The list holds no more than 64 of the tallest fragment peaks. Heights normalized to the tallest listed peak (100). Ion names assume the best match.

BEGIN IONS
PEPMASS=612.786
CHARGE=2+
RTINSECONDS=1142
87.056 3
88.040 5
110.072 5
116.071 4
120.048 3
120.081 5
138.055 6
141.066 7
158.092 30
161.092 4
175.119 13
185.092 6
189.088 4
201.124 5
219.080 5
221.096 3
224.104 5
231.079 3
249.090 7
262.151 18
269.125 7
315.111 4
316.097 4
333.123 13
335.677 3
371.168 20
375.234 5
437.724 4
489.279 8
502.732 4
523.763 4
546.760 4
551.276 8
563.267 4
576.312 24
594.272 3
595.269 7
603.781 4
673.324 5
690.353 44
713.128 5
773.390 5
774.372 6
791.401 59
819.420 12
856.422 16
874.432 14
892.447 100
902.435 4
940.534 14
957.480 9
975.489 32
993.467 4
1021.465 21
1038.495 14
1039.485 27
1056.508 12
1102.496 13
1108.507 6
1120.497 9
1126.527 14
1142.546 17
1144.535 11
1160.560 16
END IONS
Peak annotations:
| m/z | ion |
|---|---|
| 175.119 | y1 |
| 262.151 | y2 |
| 375.234 | y3 |
| 489.279 | y4 |
| 576.312 | y5 |
| 690.353 | y6 |
| 791.401 | y7 |
| 892.447 | y8 |
| 1039.485 | y9 |
| 333.123 | b3 |
| 673.324 | y6-NH3 |
| 773.390 | y7-H2O |
| 774.372 | y7-NH3 |
| 874.432 | y8-H2O |
| 437.724 | y8-H2O++ |
| 975.489 | y9-CH4SO |
| 1021.465 | y9-H2O |
| 546.760 | y10-H2O++ |
| 269.125 | b3-CH4SO |
| 315.111 | b3-H2O |
| 316.097 | b3-NH3 |
| 87.056 | a1 |
| 158.092 | a2 |
| 603.781 | precursor-H2O++ |
| 201.124 | int IS |
| 219.080 | int AM[Oxidation] |
| 221.096 | int M[Oxidation]T-CO |
| 231.079 | int M[Oxidation]T-H2O |
| 249.090 | int M[Oxidation]T |
Possible identities:
  NAM[Oxidation]TTNSNISR: 99%
Modifications: oxidation on M3; Cleavages seen: 9 of 10; Protein match: Kelch domain-containing protein 3 (KLHDC3, Q9BQ90); Species: Homo sapiens; Observed mass: 1223.557 Da

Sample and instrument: The sample analysed here came from Homo sapiens. The sample: extract: MHC class I immunoprecipitated peptides. Protease digestion: not performed. The instrument in this experiment was orbitrap.